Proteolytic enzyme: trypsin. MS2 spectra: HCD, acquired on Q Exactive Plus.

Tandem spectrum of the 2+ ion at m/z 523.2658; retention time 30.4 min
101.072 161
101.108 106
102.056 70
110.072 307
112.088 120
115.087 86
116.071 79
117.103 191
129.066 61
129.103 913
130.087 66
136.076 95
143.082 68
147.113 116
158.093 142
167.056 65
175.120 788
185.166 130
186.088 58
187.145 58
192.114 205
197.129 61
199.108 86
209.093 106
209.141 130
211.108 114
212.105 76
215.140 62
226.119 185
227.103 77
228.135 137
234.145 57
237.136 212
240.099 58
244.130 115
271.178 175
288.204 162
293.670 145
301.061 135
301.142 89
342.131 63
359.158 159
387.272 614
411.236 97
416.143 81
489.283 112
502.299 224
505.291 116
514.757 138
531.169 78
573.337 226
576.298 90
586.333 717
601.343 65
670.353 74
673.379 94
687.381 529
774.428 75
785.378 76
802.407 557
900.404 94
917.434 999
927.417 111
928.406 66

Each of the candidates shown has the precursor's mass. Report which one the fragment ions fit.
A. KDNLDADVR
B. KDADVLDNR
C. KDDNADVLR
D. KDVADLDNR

Answer: C (KDDNADVLR).

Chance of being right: 0.99
Fragment matches: 101.108 is a1, 112.088 is Imm-R-NH3, 158.093 is y1-NH3, 175.120 is y1, 186.088 is int(NA), 226.119 is b2-H2O, 227.103 is b2-NH3, 244.130 is b2, 271.178 is y2-NH3, 288.204 is y2, 342.131 is b3-NH3, 359.158 is b3, 387.272 is y3, 416.143 is int(DDNA), 502.299 is y4, 514.757 is precursor-NH3++, 573.337 is y5, 670.353 is y6-NH3, 687.381 is y6, 785.378 is y7-NH3, 802.407 is y7, 900.404 is y8-NH3, 917.434 is y8